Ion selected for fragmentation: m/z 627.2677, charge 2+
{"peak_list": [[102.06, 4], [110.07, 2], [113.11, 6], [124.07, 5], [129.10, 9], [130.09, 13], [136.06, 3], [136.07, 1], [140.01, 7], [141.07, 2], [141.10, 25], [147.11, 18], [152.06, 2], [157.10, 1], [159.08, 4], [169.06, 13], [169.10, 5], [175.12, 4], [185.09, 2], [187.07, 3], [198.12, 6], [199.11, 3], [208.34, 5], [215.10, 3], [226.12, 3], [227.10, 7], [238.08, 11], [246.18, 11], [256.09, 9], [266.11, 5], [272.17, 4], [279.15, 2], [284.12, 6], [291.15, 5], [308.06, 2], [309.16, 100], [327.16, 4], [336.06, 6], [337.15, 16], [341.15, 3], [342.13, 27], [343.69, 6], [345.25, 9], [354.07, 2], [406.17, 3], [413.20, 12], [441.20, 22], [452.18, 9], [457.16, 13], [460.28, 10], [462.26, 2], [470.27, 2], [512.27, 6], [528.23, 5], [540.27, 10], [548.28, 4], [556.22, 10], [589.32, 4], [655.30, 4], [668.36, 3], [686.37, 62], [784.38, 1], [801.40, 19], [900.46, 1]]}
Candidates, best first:
1) EGS[+79.9663]VDPEDVVK 0.99
Formula: C49H81N12O24P | Calculated monoisotopic mass: 1252.5224 Da | Bonds covered: 9 of 10 | Protein match: H/ACA ribonucleoprotein complex subunit 2 (NCU08951, Q1K6L4) | Observed mass: 1252.521 Da
Labelled peaks: a1 = 102.06; y1-H2O = 129.10; y1-NH3 = 130.09; y1 = 147.11; a2 = 159.08; b2-H2O = 169.06; b2 = 187.07; y2 = 246.18; b3-H3PO4 = 256.09; b3-H2O = 336.06; DPE internal = 342.13; y6^2+ = 343.69; y3 = 345.25; b3 = 354.07; VDPE internal = 441.20; DPED internal = 457.16; y4 = 460.28; PEDVV internal = 540.27; y5 = 589.32; y6-H2O = 668.36; y6 = 686.37; y7 = 801.40

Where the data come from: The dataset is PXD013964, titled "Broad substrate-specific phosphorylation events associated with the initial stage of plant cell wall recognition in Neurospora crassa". Sample from Neurospora crassa. The sample: strain: FGSC 2489; genotype: wild type; medium: Vogel's salts, pre-grown on 2% sucrose; treatment: D-galacturonic acid + L-rhamnose; dose: 1 mM each; time: 2 minute; extract: IMAC phosphopeptide enrichment. Protease: trypsin. Instrument: Q Exactive.